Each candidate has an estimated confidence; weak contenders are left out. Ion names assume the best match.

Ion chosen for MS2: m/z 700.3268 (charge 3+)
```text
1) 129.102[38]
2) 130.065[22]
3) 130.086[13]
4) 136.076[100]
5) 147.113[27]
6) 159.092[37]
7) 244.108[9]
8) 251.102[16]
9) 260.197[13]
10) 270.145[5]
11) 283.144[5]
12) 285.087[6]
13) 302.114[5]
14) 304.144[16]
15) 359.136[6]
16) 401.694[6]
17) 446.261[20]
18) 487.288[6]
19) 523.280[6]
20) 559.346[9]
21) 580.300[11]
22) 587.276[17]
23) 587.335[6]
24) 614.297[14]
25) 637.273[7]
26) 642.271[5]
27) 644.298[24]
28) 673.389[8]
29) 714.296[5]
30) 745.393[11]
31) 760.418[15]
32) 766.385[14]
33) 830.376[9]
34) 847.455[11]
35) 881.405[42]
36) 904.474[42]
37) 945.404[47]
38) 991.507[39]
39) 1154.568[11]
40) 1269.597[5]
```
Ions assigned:
mz,ion
147.113,y1 +K
260.197,y2 +L
446.261,y4 +GE
559.346,y5 +L
673.389,y6 +N
760.418,y7 +S
847.455,y8 +S
904.474,y9 +G
991.507,y10 +S
1154.568,y11 +Y
1269.597,y12 +D
304.144,b2 +RM[+15.9949]
587.276,b4 +PW
644.298,b5 +G
830.376,b6 +W
945.404,b7 +D
129.102,y1-H2O
130.086,y1-NH3
523.280,b4-CH4SO
580.300,b5-CH4SO
881.405,b7-CH4SO
244.108,int. WG
251.102,int. YS
302.114,int. WD
359.136,int. GWD
642.271,int. PWGWD
136.076,immonium Y
159.092,immonium W
Peptide: RM[+15.9949]PWGWDYSGSSNLGELK
Probability: 99%
Other contenders: -
Elemental formula: C93H135N25O29S
Calculated mass: 2097.9578 Da
Precursor mass error: +0.4 ppm
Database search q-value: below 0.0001
Organism: Homo sapiens
Neutral mass: 2097.959 Da

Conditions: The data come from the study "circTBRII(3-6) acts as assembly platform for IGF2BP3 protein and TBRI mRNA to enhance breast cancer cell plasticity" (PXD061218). Sample origin: Homo sapiens. Experimental condition: strain: MDA-MB-231; material: cell lysate; extract: RNA pull-down with biotinylated antisense probe, on-bead tryptic digest. The proteins underwent trypsin digestion. Data were collected with HCD fragmentation on Orbitrap Exploris 480.